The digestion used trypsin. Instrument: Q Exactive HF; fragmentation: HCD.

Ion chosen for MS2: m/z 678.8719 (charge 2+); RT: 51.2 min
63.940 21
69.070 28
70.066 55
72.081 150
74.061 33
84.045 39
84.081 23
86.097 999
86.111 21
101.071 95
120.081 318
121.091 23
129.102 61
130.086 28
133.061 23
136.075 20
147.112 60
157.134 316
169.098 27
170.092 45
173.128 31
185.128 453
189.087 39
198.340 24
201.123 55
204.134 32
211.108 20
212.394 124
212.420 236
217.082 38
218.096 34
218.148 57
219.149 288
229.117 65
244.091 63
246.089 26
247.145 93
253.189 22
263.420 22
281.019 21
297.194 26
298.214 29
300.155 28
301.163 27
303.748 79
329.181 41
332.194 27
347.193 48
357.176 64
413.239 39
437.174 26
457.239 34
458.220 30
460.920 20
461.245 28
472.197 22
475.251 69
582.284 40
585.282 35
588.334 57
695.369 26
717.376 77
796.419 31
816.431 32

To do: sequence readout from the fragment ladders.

Precursor m/z 678.8719, charge 2+, neutral mass 1355.729 Da.

Start at 19.018 (water plus a proton) and follow the y series from the C-terminus:
y1 147.112: +128.094 = K
y2 218.148: +71.036 = A
y3 347.193: +129.045 = E
y4 475.251: +128.058 = Q
y5 588.334: +113.083 = L/I
y6 717.376: +129.042 = E
Whole peptide (MH+) minus the last y ion: 639.36 = a stretch that the mass alone does not identify

b series from the N-terminal end, starting value H+ (1.007):
b2 185.128: +184.121 = a gap (could be A + L/I, in either order)
b3 298.214: +113.086 = L/I
b4 413.239: +115.025 = D

Between the cleavages of b 413.239 and y 717.376, by the precursor mass: 227.13 = a gap (could be A + R, or L/I + N, or Q + V, in either order)

From these steps alone: [184.121]LD[227.13]ELQEAK. I and L are not distinguished.

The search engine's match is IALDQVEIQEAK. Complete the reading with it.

IA accounts for the 184.121 gap (calc. 184.121).
QV accounts for the 227.13 gap (calc. 227.127).
Whole peptide: calculated 1355.730 Da, measured 1355.729.

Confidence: firm, 99%
Ion assignments:
y1: 147.112
y2: 218.148
y3: 347.193
y4: 475.251
y5: 588.334
y6: 717.376
b2: 185.128
b3: 298.214
b4: 413.239
y1-H2O: 129.102
y1-NH3: 130.086
y2-NH3: 201.123
y3-H2O: 329.181
y4-H2O: 457.239
y4-NH3: 458.220
a2: 157.134
internal LD: 229.117
internal DQ: 244.091
internal ALD: 300.155
internal LDQ: 357.176
immonium V: 72.081
immonium E-H2O: 84.045
immonium K-NH3: 84.081
immonium L/I: 86.097
immonium Q: 101.071